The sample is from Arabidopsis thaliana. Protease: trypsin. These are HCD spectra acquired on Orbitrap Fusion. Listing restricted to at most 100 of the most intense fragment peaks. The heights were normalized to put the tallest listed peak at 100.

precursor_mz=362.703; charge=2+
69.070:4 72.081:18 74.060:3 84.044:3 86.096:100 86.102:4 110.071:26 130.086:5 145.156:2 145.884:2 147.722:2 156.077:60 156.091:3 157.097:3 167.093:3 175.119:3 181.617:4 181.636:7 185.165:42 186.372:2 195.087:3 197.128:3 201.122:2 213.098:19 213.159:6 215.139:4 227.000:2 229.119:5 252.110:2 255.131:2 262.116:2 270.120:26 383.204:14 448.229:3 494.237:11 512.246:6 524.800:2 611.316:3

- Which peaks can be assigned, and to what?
  y_1 (156.077), y_2 (213.098), y_3 (270.120), y_4 (383.204), y_5 (512.246), y_6 (611.316), b_2 (213.159), y_2-H2O (195.087), y_3-H2O (252.110), y_5-H2O (494.237), a_2 (185.165), internal-VE-CO (201.122), internal-VE (229.119), imm. V (72.081), imm. E-H2O (84.044), imm. L/I (86.096), imm. H (110.071)

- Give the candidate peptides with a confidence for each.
  IVELGGH
Conf.: almost certain, 99%

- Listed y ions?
  y1, y2, y3, y4, y5 and y6.

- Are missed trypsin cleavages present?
  No missed sites.

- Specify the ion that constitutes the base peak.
  m/z 86.096 corresponds to imm. L/I, i.e. the immonium ion of leucine or isoleucine.